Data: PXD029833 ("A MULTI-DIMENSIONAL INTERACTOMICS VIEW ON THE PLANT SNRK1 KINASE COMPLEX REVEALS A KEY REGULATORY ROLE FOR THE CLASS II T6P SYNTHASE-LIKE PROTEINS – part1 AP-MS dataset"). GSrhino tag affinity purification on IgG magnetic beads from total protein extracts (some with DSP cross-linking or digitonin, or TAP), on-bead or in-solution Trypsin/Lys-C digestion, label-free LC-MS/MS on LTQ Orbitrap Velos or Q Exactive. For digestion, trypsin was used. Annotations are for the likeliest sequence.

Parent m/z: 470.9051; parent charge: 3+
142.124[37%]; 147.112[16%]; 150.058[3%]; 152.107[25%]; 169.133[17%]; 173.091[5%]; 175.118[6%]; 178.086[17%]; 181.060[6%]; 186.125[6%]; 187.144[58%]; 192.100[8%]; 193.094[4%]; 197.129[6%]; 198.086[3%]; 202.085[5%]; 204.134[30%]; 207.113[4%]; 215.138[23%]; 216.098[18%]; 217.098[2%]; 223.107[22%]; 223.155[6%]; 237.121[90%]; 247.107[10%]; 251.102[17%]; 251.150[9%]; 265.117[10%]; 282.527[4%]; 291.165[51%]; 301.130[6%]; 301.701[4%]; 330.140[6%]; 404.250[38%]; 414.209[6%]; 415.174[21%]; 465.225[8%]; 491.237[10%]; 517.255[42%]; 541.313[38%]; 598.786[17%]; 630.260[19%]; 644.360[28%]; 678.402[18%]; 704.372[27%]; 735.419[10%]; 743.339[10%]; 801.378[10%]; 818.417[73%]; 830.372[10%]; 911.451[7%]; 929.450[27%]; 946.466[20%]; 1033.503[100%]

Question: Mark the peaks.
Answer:
147.112	y1 +K
204.134	y2 +G
291.165	y3 +S
404.250	y4 +L
541.313	y5 +H
704.372	y6 +Y
818.417	y7 +N
946.466	y8 +Q
1033.503	y9 +S
517.255	y9²⁺
598.786	y10²⁺ +Y
215.138	b2 +LT
186.125	y2-H2O
801.378	y7-NH3
929.450	y8-NH3
197.129	b2-H2O
187.144	a2
198.086	SQ-H2O internal
216.098	SQ internal
223.107	YS-CO internal
223.155	HL-CO internal
237.121	TY-CO internal
247.107	TY-H2O internal
251.102	YS internal
251.150	HL internal
265.117	TY internal
301.130	YH internal
330.140	SQN internal
415.174	NYH internal

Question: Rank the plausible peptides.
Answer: LTYSQNYHLSGK [very strong]

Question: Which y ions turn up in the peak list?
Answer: y1, y2, y3, y4, y5, y6, y7, y8, y9 and y10.

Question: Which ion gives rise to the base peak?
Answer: What appears at m/z 1033.503 is y9, namely the last 9 residues (SQNYHLSGK), charge 1+.

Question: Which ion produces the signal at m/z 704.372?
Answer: The ion y6 gives the peak at m/z 704.372; it corresponds to the last 6 residues (YHLSGK), charge 1+.

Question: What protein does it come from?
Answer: Cleavage and polyadenylation specificity factor subunit 2 (CPSF100, Q9LKF9), residues 129 to 140 (other genes whose proteins hold it: 3).